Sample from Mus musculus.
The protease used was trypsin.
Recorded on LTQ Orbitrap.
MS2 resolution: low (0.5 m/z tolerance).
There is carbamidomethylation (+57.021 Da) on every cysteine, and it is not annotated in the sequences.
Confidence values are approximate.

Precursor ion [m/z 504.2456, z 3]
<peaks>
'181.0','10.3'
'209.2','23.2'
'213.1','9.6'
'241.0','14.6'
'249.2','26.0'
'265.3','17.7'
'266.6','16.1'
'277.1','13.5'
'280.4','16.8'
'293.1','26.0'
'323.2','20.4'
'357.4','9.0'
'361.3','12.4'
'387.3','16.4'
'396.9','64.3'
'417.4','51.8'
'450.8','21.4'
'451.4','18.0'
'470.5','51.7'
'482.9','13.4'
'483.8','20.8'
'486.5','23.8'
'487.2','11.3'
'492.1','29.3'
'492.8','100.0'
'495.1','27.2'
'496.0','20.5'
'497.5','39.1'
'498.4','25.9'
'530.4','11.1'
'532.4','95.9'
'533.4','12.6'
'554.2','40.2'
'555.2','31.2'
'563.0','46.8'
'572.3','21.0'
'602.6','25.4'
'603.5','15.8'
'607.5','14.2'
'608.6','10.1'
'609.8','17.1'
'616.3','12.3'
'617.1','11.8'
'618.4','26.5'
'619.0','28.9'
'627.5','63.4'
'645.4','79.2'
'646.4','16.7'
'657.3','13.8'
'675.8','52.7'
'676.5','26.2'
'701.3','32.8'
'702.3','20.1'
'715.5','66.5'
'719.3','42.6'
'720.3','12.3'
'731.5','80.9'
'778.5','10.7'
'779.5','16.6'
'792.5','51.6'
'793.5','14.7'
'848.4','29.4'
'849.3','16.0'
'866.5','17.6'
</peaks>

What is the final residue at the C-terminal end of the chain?
Arginine, written R.

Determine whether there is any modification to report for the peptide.
Yes, the peptide carries a heavy SILAC label on R12.

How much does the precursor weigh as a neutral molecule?
1509.715 Da, obtained as 3 × (m/z − 1.00728).

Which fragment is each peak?
181.0 [y1] | 280.4 [y2] | 387.3 [b3] | 396.9 [y6^2] | 417.4 [y3] | 470.5 [y7^2] | 532.4 [y4] | 533.4 [y4 13C] | 563.0 [y9^2] | 572.3 [b5] | 616.3 [b10^2] | 627.5 [y10^2] | 645.4 [y5] | 646.4 [y5 13C] | 675.8 [y11^2] | 719.3 [b6] | 720.3 [b6 13C] | 792.5 [y6] | 793.5 [y6 13C] | 866.5 [b7]

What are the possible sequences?
CPENAFFLDHVR[Label:13C(6)] (99%)